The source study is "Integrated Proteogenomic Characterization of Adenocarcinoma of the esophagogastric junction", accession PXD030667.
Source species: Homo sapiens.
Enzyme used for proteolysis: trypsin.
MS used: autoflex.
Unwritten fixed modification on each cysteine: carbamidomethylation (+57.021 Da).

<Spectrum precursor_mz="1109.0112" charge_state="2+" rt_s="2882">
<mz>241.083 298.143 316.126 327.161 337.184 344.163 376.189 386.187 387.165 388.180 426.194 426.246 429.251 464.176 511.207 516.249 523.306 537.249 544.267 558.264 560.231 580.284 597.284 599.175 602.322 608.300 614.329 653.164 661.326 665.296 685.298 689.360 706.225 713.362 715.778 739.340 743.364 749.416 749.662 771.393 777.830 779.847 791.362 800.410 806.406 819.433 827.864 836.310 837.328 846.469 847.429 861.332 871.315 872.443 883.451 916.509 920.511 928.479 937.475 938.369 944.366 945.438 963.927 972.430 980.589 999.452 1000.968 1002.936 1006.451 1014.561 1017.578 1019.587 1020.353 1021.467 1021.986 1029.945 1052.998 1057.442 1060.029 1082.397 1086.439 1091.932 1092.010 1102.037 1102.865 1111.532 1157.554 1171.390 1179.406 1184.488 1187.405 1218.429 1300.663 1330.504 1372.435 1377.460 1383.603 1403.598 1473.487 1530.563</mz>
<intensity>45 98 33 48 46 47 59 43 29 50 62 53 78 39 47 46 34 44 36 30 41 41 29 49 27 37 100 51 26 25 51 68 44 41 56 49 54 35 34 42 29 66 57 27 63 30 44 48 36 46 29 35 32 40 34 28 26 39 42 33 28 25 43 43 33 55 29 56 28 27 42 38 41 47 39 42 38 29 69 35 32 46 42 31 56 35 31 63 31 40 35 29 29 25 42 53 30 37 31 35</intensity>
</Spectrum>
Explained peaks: y4 (426.246) | y5 (523.306) | y9 (819.433) | y11 (1017.578) | b3 (376.189) | y16-NH3 2+ (827.864) | y18-H3PO4 2+ (872.443) | prec-H3PO4 2+ (1060.029)
Rank 1: IFDLGS[+79.9663]DNEEVVAGPAPAHAK, 90%
Mods: phosphorylation on S6 | Protein match: F-box/WD repeat-containing protein 5 (FBXW5, Q969U6) | Location: 279-299 | Taxon: Homo sapiens | Precursor neutral mass: 2216.008 Da